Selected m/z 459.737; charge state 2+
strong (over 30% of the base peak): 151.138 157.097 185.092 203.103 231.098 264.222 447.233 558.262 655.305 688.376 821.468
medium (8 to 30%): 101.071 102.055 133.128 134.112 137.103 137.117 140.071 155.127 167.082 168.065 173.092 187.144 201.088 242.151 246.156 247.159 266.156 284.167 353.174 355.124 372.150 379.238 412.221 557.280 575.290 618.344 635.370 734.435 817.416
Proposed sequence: TEIQYEK(+8)
Certainty: 99%
Mods: a heavy SILAC label on K7; Chemical formula: C34[13C]6H63N7[15N]2O15; Matched intensity: 44%; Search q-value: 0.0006; Neutral mass: 917.459 Da; Order taken from the database: none
What each peak is:
- y1, 155.127
- y2, 284.167
- y3, 447.233
- y4, 575.290
- y5, 688.376
- y6, 817.416
- b2, 231.098
- y1-H2O, 137.117
- y2-H2O, 266.156
- y4-H2O, 557.280
- y4-NH3, 558.262
- a2, 203.103
- imm(Q), 101.071
- imm(E), 102.055

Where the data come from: Source species: Homo sapiens. Experimental condition: strain: HAP1; material: cells; dose: 5 µM; time: 4 hours; extract: diGly (ubiquitin remnant) peptide enrichment. Enzymatic digestion was performed using trypsin. The peptide ions were fragmented by HCD; the mass spectrometer was Q Exactive Plus.